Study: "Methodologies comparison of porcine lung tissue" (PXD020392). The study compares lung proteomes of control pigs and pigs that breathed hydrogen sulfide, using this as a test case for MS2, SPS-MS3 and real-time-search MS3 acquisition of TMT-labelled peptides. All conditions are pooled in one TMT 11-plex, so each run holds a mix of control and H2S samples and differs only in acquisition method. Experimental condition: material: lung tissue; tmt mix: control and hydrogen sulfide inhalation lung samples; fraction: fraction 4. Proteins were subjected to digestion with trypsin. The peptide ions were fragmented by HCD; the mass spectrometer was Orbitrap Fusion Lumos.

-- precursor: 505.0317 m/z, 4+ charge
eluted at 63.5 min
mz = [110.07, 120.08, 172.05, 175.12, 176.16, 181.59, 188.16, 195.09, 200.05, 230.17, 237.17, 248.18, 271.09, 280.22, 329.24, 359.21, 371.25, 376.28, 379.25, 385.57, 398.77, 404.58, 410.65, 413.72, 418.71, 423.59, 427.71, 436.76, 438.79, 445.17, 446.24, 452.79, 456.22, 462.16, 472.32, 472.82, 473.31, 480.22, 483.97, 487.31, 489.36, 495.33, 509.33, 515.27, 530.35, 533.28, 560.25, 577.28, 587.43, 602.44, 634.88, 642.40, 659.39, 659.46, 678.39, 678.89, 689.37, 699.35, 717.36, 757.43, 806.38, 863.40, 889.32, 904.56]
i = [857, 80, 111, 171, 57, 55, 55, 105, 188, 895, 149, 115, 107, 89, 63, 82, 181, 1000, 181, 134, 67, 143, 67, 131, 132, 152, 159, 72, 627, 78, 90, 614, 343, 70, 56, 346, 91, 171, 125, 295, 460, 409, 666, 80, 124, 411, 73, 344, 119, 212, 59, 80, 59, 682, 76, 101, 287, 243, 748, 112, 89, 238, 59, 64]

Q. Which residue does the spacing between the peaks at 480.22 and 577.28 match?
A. gap=97.06; residue=proline (P); residue mass=97.05

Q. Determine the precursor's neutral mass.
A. Neutral mass = 4 × (m/z − 1.00728) = 2016.098 Da.

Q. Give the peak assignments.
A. {"175.12": "y1+ +R", "480.22": "y4+ +SSM", "577.28": "y5+ +P", "806.38": "y8+ +GAT", "863.40": "y9+ +G", "587.43": "b1+ +(tmt)-K(tmt)", "371.25": "b3++ +PG", "904.56": "b4+ +Y", "452.79": "b4++", "509.33": "b5++ +L", "385.57": "b6+++ +H", "404.58": "b7+++ +G", "634.88": "b8++ +G", "423.59": "b8+++", "560.25": "y5-NH3+", "110.07": "imm H", "230.17": "cleaved tag"}

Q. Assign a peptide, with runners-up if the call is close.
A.
1. (tmt)-K(tmt)PGYLHGGATPSSMR (prob. 99%)
Another precursor seems to contribute: (tmt)-ESSPSHGLLK(tmt) [z=3] - y1+ 376.28, b2+ 446.24, y2+ 489.36, b3+ 533.28, y3+ 602.44, y4+ 659.46, b5+ 717.36